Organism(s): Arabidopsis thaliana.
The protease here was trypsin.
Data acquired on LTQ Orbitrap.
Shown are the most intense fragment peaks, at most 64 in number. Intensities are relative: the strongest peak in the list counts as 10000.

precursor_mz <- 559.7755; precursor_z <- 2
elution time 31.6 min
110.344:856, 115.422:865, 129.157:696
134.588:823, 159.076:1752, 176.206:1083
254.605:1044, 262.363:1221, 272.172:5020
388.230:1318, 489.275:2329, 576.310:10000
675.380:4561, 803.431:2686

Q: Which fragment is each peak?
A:
y3 +VNR: 388.230
y4 +T: 489.275
y5 +S: 576.310
y6 +V: 675.380
y7 +Q: 803.431
a2: 159.076

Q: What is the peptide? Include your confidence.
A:
1. GEEQVSTVNR, 99%

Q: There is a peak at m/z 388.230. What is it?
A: The signal at m/z 388.230 is annotated y3: the last 3 residues (VNR), charge 1+.

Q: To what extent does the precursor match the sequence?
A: The calculated m/z equals 559.7755; accordingly, the error equals +0.1 ppm.